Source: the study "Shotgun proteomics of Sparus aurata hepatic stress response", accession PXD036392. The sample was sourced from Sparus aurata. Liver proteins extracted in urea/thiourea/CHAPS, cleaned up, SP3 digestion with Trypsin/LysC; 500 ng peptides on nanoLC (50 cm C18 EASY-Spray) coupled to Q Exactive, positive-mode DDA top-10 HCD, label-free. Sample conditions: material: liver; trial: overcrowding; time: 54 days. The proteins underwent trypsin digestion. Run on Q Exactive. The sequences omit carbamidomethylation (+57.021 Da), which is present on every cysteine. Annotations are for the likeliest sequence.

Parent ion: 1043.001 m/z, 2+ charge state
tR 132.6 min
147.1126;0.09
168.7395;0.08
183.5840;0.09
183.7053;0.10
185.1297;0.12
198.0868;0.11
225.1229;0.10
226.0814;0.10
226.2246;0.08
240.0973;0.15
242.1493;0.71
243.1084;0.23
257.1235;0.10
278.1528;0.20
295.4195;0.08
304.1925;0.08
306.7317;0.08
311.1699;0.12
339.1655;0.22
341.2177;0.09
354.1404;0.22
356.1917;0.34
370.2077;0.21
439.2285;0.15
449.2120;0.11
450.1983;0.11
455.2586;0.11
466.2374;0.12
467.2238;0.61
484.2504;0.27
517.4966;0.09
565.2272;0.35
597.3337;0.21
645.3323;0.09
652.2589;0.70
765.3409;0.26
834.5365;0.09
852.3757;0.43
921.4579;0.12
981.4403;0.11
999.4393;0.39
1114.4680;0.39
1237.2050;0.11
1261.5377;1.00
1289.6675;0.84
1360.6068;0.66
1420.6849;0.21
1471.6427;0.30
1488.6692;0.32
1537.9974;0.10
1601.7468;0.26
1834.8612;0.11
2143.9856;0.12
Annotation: 147.11 y1, 225.12 b2-NH3, 242.15 b2, 243.11 internal QN, 257.12 internal QQ, 278.15 y2, 341.22 internal LQV, 356.19 internal QNL, 370.21 b3, 455.26 internal NLQV, 466.24 b4-H2O, 467.22 b4-NH3, 484.25 b4, 565.23 y5, 597.33 b5, 652.26 y6, 765.34 y7, 852.38 y8, 981.44 y9-H2O, 999.44 y9, 1114.47 y10, 1261.54 y11, 1360.61 y12, 1471.64 y13-NH3, 1488.67 y13, 1601.75 y14
Proposed peptide: IQQNLQVFDFSLSGDDMK
Estimated confidence: almost certain
Modified residues: none; Elemental formula: C91H141N23O31S; Intensity explained: 69%; Bond coverage: 14 of 17; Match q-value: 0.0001; From protein: alcohol dehydrogenase (NADP(+)) (akr1a1a, A0A671VS04); Location: 269-286; Species: Sparus aurata; Residues the ladder does not order: I1-Q2, G14-D16